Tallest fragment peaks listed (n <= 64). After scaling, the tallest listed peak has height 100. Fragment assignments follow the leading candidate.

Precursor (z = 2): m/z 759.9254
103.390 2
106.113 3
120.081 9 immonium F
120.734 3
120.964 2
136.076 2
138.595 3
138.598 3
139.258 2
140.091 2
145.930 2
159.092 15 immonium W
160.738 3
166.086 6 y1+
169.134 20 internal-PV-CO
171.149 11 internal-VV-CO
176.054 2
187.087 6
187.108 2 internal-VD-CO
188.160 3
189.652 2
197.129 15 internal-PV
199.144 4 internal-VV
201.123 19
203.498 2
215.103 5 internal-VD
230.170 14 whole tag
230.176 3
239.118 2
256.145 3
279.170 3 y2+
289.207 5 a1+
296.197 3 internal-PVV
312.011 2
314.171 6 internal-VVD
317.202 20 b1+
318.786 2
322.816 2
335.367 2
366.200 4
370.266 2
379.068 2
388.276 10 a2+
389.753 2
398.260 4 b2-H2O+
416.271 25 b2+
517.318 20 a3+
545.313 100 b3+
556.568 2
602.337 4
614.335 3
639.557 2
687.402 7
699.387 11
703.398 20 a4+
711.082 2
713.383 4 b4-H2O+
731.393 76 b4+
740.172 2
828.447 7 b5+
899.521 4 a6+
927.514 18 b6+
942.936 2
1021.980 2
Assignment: [TMT6plex]-SVEWPVVVDLF (confidence 99%)
PTMs: a TMT 6/10/11-plex tag on the N-terminus; Elemental formula: C71[13C]4H112N13[15N]O19; Calculated mass: 1517.8333 Da; Precursor mass error: +2.0 ppm; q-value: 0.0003; Measured neutral mass: 1517.836 Da; Stretches of unproven order: V7-D9

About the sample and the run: The biological source of the sample is Drosophila melanogaster. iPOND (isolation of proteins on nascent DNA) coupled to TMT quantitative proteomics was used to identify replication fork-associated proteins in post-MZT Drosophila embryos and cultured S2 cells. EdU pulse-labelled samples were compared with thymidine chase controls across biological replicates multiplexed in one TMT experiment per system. Sample details: material: whole embryos; time: 3-5 h after egg laying (post-MZT); extract: iPOND streptavidin pull-down of EdU-labelled nascent chromatin; multiplexed conditions: EdU pulse and thymidine chase replicates. Protease used: trypsin. Fragmentation method: HCD.